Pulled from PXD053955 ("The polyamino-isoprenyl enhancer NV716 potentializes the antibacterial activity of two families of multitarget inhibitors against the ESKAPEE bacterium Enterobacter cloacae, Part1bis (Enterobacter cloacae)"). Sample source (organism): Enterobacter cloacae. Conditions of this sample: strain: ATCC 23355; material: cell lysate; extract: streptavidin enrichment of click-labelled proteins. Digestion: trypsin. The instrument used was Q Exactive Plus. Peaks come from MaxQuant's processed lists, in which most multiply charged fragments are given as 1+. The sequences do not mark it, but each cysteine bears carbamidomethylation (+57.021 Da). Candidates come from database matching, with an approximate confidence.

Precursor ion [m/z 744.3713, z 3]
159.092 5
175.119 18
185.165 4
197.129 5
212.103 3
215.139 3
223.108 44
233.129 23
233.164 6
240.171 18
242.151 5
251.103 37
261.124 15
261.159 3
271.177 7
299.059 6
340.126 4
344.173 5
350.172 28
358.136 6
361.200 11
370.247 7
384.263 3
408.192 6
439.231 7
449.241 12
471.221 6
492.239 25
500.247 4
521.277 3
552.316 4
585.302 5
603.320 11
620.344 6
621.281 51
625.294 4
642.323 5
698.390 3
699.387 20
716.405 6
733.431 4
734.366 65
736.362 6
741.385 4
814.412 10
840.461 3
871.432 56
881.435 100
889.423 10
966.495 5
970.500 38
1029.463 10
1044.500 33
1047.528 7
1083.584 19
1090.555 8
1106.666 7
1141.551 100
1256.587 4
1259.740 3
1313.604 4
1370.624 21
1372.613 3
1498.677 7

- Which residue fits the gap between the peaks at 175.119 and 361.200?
  The spacing comes out at 186.081. That corresponds to tryptophan (W), residue mass 186.079.

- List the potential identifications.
  SYVVK[Carbamyl]LQGGDPYFLEMWR
Estimated confidence: 0.90
Close rivals: none close

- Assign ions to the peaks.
  881.44 is y6; 1141.55 is y8; 734.37 is y5; 621.28 is y4; 223.11 is a2; 251.10 is b2; 1044.50 is y7; 350.17 is b3; 492.24 is y3; 233.13 is internal-PY-CO; 1370.62 is y11; 175.12 is y1; 261.12 is internal-PY; 449.24 is b4; 603.32 is b5-NH3; 361.20 is y2; 1090.56 is b10; 271.18 is internal-VK[Carbamyl]; 1498.68 is y12; 370.25 is internal-VVK[Carbamyl]; 408.19 is internal-PYF; 233.16 is internal-FL-CO; 716.41 is b6-NH3; 358.14 is internal-QGGD; 620.34 is b5; 242.15 is internal-LQ; 159.09 is W immonium; 344.17 is y2-NH3; 585.30 is b11-H2O++; 733.43 is b6; 1313.60 is y10; 1256.59 is y9; 261.16 is internal-FL; 521.28 is internal-PYFL; 384.26 is internal-VK[Carbamyl]L

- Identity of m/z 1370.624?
  The annotation at m/z 1370.624 is y11, which stands for the last 11 residues (GGDPYFLEMWR), charge 1+.